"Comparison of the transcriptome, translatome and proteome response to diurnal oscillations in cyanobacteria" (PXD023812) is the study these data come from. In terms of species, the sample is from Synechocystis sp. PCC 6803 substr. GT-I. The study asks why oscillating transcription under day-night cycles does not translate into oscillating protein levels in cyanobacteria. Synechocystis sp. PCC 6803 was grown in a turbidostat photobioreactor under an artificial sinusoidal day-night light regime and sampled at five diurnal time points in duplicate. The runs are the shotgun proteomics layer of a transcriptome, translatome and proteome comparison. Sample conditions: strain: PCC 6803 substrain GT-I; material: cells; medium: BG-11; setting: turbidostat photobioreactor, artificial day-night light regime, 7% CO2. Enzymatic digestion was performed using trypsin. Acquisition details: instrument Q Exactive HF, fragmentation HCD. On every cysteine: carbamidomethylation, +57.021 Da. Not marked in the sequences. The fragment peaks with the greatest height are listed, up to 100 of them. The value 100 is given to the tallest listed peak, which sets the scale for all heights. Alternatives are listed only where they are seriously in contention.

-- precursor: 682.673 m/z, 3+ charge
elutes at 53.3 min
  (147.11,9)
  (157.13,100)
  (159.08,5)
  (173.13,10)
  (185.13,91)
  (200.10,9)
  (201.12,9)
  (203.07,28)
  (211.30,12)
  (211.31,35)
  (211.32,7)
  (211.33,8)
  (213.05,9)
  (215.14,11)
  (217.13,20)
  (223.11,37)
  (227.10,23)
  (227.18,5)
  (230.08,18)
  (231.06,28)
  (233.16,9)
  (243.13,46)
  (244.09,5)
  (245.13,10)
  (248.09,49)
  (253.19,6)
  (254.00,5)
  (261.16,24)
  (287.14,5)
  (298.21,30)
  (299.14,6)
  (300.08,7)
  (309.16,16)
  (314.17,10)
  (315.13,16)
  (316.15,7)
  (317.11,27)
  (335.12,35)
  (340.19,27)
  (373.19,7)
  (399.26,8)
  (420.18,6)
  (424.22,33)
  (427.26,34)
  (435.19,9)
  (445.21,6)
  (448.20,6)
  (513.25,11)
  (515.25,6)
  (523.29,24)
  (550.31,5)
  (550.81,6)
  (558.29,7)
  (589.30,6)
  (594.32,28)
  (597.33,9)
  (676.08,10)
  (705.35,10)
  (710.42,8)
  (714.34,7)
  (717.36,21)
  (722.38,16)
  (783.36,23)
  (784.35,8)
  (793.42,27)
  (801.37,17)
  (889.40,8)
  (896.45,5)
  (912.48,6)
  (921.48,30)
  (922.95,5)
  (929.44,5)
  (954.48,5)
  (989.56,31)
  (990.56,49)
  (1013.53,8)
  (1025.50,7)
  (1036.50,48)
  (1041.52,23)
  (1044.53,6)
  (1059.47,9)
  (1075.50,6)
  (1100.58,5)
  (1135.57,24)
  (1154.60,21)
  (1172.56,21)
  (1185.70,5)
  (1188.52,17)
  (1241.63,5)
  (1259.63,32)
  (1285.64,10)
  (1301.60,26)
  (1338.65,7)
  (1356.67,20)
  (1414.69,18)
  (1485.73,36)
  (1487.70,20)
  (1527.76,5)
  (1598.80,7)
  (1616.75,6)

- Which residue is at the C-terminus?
  Residue: asparagine (N).

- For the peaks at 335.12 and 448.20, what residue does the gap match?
  Here the gap is 113.08, a match for leucine or isoleucine (L/I) with its residue mass of 113.08.

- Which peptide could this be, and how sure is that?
  AIIEMSDELTRPEIISDN, probability 0.99

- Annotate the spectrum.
  a2 157.13, b2 185.13, y2-H2O 230.08, y2-NH3 231.06, y2 248.09, b3 298.21, ISD internal 316.15, y3-H2O 317.11, y3 335.12, PEI internal 340.19, a4 399.26, b4 427.26, y4 448.20, b5 558.29, b8 889.40, y9 1044.53, b11-H2O 1241.63, b11 1259.63, b13 1485.73, b14 1598.80

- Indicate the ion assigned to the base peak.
  m/z 157.13: a2, the first 2 residues (AI), charge 1+, minus CO.

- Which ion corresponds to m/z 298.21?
  The annotation at m/z 298.21 is b3, which stands for the first 3 residues (AII), charge 1+.

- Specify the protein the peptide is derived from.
  DNA-directed RNA polymerase subunit omega (rpoZ, P74352), residues 59 to 76.